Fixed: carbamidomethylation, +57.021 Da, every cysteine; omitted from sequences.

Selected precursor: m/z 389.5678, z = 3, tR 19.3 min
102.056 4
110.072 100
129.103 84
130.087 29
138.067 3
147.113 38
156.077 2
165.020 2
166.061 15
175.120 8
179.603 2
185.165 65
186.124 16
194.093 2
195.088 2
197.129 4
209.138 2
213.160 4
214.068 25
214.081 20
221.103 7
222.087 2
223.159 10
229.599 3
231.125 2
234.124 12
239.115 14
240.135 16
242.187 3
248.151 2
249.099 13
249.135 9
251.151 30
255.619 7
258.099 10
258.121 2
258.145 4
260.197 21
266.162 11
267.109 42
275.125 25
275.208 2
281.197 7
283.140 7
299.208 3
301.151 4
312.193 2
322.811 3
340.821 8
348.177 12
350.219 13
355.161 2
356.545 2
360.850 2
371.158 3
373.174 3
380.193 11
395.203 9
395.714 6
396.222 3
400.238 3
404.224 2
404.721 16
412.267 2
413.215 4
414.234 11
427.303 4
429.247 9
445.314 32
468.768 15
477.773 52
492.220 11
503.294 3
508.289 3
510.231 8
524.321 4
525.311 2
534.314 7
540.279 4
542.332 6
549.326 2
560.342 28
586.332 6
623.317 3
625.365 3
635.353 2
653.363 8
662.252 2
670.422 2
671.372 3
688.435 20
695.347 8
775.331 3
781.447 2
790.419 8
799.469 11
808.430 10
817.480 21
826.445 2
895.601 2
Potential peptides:
* VIHEKDGKIK (near certain)
Calculated monoisotopic mass: 1165.6819 Da | Share of listed intensity explained: 69% | Cleavages seen: 8 of 9 | From protein: Kinectin (KTN1, Q86UP2) | Taxon: Homo sapiens | Precursor neutral mass: 1165.682 Da
Fragment ions:
  102.06 imm E
  110.07 imm H
  129.10 y1-H2O
  130.09 y1-NH3
  147.11 y1
  185.17 a2
  186.12 GK internal
  213.16 b2
  223.16 y4^2
  239.12 HE-CO internal
  240.14 b4^2
  242.19 y2-H2O
  249.10 HE-H2O internal
  251.15 IH internal
  258.15 EK internal
  260.20 y2
  267.11 HE internal
  299.21 GKI internal
  301.15 KDG internal
  350.22 b3
  355.16 EKD-H2O internal
  356.55 y9^3
  373.17 EKD internal
  380.19 IHE internal
  395.20 HEK internal
  400.24 y7-H2O^2
  414.23 DGKI internal
  427.30 y4-H2O
  429.25 KDGK internal
  445.31 y4
  468.77 y8-H2O^2
  477.77 y8^2
  508.29 IHEK internal
  510.23 HEKD internal
  525.31 y9-H2O^2
  534.31 y9^2
  542.33 y5-H2O
  560.34 y5
  670.42 y6-H2O
  688.44 y6
  799.47 y7-H2O
  817.48 y7

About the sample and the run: Conditions of this sample: material: SDS-PAGE gel band of immunoprecipitate; treatment: immunoprecipitation with monoclonal antibody; extract: antibody pull-down, in-gel digest. Peptides were generated by digestion with trypsin. For these spectra the fragmentation method was HCD.